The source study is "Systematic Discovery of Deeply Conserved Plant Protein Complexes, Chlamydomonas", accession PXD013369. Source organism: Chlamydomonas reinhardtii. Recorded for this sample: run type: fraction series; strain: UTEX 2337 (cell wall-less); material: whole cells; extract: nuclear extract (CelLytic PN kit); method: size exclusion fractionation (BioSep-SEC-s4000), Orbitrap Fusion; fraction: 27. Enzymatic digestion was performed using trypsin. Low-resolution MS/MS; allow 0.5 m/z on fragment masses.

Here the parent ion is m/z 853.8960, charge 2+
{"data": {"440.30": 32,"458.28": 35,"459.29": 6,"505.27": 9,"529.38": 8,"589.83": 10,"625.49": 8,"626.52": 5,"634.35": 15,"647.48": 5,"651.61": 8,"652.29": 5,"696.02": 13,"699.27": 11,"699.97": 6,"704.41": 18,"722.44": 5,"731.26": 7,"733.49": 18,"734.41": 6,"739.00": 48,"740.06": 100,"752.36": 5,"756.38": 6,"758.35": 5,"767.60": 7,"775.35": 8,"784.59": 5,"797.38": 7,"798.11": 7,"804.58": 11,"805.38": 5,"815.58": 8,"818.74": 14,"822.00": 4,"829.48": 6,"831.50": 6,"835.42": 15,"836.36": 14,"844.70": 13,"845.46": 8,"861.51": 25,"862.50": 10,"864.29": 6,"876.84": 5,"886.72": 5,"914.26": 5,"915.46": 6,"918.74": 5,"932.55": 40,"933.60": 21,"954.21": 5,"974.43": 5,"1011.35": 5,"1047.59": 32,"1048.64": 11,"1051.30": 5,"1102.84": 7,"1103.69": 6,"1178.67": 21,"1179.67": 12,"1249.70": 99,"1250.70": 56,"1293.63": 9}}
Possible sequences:
1) IDANDMDAGAVEAMKR: confident
Chemical formula: C68H115N21O26S2
Monoisotopic mass: 1705.7764 Da
Share of listed intensity explained: 45%
Bond coverage: 12 of 15
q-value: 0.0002
Organism: Chlamydomonas reinhardtii
Precursor neutral mass: 1705.777 Da
Residues the ladder does not order: A13-R16
Annotated peaks:
  505.27 y4
  529.38 b5
  589.83 y11++
  634.35 y5
  647.48 y12++
  704.41 y13++
  733.49 y6
  734.41 y6 isotope
  740.06 y14++
  758.35 b7-NH3
  775.35 b7
  797.38 y15++
  804.58 y7
  805.38 y7 isotope
  861.51 y8
  862.50 y8 isotope
  915.46 y9-NH3
  932.55 y9
  933.60 y9 isotope
  974.43 b10
  1047.59 y10
  1048.64 y10 isotope
  1178.67 y11
  1179.67 y11 isotope
  1293.63 y12